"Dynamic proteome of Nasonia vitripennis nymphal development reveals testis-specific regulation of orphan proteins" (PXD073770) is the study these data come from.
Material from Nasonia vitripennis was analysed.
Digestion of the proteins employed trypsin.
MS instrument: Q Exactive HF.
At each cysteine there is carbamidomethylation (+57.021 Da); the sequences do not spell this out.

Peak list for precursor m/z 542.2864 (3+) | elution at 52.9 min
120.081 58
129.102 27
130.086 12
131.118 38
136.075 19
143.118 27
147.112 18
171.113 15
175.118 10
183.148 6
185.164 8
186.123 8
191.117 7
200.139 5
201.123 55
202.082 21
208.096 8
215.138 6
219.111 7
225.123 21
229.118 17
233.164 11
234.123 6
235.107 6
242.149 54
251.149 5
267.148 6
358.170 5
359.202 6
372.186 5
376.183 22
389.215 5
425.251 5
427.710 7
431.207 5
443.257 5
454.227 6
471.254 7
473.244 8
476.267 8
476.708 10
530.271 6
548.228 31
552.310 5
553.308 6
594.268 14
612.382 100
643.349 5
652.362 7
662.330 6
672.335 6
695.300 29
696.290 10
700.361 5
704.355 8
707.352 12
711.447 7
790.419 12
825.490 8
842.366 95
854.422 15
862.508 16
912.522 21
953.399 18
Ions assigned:
147.112 y1 +K
553.308 y4 +DKY
652.362 y5 +V
862.508 y7 +PI
202.082 b2 +SN
129.102 y1-H2O
130.086 y1-NH3
120.081 imm(F)
136.075 imm(Y)
Candidate: SNGPFIM[Oxidation]PIVDKYK
Assignment confidence: 0.90
Other possibilities: none
Theoretical neutral mass: 1623.8331 Da
Precursor error: +2.6 ppm
Bonds covered: 5 of 13
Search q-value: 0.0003
Neutral mass: 1623.837 Da
Probable second peptide in the scan: LQFFGDNDK (2+), giving b2 242.149, y3 376.183, b3 389.215, y5 548.228, y6 695.300, y7 842.366